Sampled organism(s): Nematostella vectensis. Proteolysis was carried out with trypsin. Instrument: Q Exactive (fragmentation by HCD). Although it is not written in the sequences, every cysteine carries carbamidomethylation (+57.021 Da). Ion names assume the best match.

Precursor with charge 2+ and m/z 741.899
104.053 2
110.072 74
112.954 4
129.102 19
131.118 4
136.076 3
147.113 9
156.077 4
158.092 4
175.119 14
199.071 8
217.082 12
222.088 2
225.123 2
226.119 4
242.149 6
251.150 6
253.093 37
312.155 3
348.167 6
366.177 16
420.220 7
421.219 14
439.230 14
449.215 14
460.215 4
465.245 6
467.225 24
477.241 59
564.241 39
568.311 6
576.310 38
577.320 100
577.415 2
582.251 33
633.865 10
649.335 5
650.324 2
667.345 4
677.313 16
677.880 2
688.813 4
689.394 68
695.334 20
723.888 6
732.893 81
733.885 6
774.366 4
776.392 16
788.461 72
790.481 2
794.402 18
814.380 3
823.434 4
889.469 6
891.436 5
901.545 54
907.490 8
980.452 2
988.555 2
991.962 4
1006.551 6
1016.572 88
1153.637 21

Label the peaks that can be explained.
mz,ion
110.07,imm H
158.09,y1-NH3
175.12,y1
199.07,b2-H2O
217.08,b2
251.15,internal IH
253.09,internal HD
312.16,b3-H2O
366.18,internal IHD
420.22,y4
439.23,a4
449.22,b4-H2O
460.22,y5-NH3
465.25,internal HDIV
467.23,b4
477.24,y5
564.24,b5-H2O
568.31,y11-H2O 2+
576.31,y6
577.32,y11 2+
582.25,b5
633.87,y12 2+
667.35,a6
689.39,y7
695.33,b6
732.89,p-H2O 2+
776.39,b7-H2O
788.46,y8
794.40,b7
889.47,b8-H2O
901.55,y9
907.49,b8
988.56,b9-H2O
1006.55,b9
1016.57,y10
1153.64,y11

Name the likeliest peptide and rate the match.
* ESIHDIVLVGGSTR [99%]

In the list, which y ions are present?
y1, y4, y5, y6, y7, y8, y9, y10, y11 and y12.

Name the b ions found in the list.
b2, b4, b5, b6, b7, b8 and b9.

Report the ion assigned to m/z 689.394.
The identity of the m/z 689.394 peak is y7: the last 7 residues (LVGGSTR), charge 1+.

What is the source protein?
Uncharacterized protein (NEMVEDRAFT_v1g189485, A7SG65), residues 331 to 344.